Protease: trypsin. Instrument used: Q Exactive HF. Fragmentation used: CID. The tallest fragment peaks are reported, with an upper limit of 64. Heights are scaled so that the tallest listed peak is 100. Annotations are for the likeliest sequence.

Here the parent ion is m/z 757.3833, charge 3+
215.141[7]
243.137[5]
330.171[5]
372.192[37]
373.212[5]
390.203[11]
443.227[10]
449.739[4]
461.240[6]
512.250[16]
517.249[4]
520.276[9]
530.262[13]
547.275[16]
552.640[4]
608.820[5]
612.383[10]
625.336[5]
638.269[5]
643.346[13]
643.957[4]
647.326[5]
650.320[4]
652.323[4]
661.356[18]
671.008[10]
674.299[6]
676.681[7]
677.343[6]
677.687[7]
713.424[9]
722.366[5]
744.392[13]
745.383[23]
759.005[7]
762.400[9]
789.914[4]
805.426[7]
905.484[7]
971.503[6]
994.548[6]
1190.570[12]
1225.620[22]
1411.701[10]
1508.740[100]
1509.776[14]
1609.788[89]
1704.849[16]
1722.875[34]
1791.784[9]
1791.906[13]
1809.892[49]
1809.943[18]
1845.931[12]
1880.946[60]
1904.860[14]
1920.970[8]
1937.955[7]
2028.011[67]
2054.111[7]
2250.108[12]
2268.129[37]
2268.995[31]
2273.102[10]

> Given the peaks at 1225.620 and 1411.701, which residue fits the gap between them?
A gap of 186.081 fits tryptophan (W), residue mass 186.079.

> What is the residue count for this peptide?
21 amino acid residues.

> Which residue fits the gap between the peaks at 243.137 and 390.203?
Here the gap is 147.066, a match for phenylalanine (F) with its residue mass of 147.068.

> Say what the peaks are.
mz,ion
612.383,y6
713.424,y7 +T
994.548,y10 +GSH
1225.620,y12 +AC[Carbamidomethyl]
1411.701,y13 +W
1508.740,y14 +P
1609.788,y15 +T
1722.875,y16 +L
1809.892,y17 +S
1880.946,y18 +A
2028.011,y19 +F
243.137,b2 +EL
390.203,b3 +F
461.240,b4 +A
661.356,b6 +SL
762.400,b7 +T
1704.849,y16-H2O
1791.906,y17-H2O
372.192,b3-H2O
443.227,b4-H2O
530.262,b5-H2O
643.346,b6-H2O
744.392,b7-H2O
215.141,a2
373.212,ASLT internal

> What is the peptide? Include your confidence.
ELFASLTPWAC[Carbamidomethyl]GSHTPVLAGR
How sure: almost certain, 99%

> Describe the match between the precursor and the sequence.
Referenced to the computed m/z of 757.3844, the error is -1.5 ppm.